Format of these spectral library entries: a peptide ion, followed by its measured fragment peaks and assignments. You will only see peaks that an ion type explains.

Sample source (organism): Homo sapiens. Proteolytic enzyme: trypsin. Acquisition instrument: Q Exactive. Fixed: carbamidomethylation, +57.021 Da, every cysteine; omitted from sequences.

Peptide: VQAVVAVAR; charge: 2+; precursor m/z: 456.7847
101.071 18 imm. Q
143.118 36 AV-CO internal
157.109 10 y1-H2O
158.093 26 y1-NH3
171.113 55 AV internal
171.149 14 VV-CO internal
172.107 15 QA-CO internal
175.119 136 y1
199.144 10 VV internal
200.103 26 QA internal
200.139 28 a2
211.107 187 b2-NH3
228.134 403 b2
229.130 50 y2-NH3
246.156 33 y2
270.181 61 AVV internal
281.160 17 b3-H2O
282.144 29 b3-NH3
299.171 215 b3
328.197 25 y3-NH3
341.218 84 AVVA internal
345.224 54 y3
381.214 28 b4-NH3
399.236 21 y4-NH3
416.261 178 y4
515.330 322 y5
614.398 266 y6
685.435 999 y7
796.467 120 y8-NH3
813.492 42 y8
Confidence: 0.99

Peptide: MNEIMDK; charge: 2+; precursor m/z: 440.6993
102.055 88 imm. E
104.053 999 imm. M
129.102 459 y1-H2O
130.087 204 y1-NH3
147.113 359 y1
218.096 60 a2
229.064 84 b2-NH3
244.131 43 y2-H2O
246.091 137 b2
262.140 260 y2
357.177 130 NEI internal
375.133 39 b3
393.180 347 y3
506.266 164 y4
617.299 77 y5-H2O
635.307 162 y5
732.327 137 y6-NH3
749.350 339 y6
Confidence: 0.99

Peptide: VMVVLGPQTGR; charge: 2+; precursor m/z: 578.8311
101.071 197 imm. Q
175.119 389 y1
203.121 486 a2
231.116 887 b2
330.184 476 b3
558.300 266 y5
615.319 999 y6
728.405 638 y7
827.473 523 y8
926.539 375 y9
Confidence: 0.99

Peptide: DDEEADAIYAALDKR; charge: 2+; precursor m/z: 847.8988
136.076 231 imm. Y
175.119 352 y1
231.062 583 b2
259.092 129 EE internal
303.212 999 y2
360.104 203 b3
489.148 134 b4
673.399 193 y6
836.464 806 y7
949.544 170 y8
1020.570 395 y9
1135.591 411 y10
1206.642 200 y11
Confidence: 0.99

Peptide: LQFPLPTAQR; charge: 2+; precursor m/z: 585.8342
101.071 113 imm. Q
120.081 236 imm. F
175.119 258 y1
183.149 74 PL-CO internal
211.144 83 PL internal
214.155 36 a2
225.123 233 b2-NH3
242.150 999 b2
245.130 65 FP internal
286.660 34 y5²⁺
389.218 100 b3
555.290 38 y5-NH3
572.316 531 y5
685.398 198 y6
782.451 996 y7
929.518 541 y8
Confidence: 0.99